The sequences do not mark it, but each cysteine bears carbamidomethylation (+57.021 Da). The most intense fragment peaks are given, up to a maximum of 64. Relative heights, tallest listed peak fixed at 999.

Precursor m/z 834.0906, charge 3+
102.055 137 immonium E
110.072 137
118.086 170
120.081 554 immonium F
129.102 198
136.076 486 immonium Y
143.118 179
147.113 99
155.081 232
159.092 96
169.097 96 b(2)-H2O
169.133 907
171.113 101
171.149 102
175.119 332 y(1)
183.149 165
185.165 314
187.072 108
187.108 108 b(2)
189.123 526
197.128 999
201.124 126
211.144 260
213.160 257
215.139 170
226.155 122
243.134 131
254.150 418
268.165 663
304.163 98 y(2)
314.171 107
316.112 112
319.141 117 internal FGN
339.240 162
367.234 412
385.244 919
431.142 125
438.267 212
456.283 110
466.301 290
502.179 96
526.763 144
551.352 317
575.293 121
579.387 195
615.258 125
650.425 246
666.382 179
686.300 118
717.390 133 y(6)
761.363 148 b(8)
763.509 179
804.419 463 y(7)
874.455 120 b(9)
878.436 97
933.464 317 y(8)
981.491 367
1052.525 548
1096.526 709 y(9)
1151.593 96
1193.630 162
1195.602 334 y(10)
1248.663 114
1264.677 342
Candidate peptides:
1. VSSTETGVIFGNIVYESSNVLER (probable)
Modifications: none
Share of listed intensity explained: 25%
Bond coverage: 10 of 22
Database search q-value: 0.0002
Measured neutral mass: 2499.250 Da
Residues the ladder does not order: V1-S2, S3-V8, F10-I13, S18-L21

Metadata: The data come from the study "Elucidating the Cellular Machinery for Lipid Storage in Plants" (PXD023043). The material is from Nicotiana benthamiana. Conditions of this sample: material: leaf GFP affinity capture eluate; extract: GFP-Trap pull-down, in-gel trypsin digest. Peptides were produced with trypsin as the protease. Instrument of acquisition: Q Exactive.